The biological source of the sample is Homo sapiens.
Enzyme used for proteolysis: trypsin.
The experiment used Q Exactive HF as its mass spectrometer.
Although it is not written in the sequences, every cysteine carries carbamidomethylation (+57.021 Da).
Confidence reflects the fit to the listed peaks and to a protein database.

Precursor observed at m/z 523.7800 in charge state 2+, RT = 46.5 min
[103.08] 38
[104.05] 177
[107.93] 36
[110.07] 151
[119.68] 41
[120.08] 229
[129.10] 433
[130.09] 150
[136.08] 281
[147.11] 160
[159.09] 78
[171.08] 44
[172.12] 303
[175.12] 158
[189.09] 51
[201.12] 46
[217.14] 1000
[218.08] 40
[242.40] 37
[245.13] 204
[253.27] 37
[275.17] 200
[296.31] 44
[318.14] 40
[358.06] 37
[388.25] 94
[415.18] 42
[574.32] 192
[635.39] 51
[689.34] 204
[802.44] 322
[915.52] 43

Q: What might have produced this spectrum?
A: MLLDGEIGAK
Reliability: 0.99
Lower-ranked matches: -

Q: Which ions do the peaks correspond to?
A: immonium M (104.05), y1-H2O (129.10), y1-NH3 (130.09), y1 (147.11), y2-NH3 (201.12), a2 (217.14), b2 (245.13), y3 (275.17), y4 (388.25), internal LDGE (415.18), y6 (574.32), y7 (689.34), y8 (802.44), y9 (915.52)

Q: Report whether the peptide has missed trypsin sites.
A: Zero missed sites.

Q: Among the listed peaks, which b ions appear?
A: b2.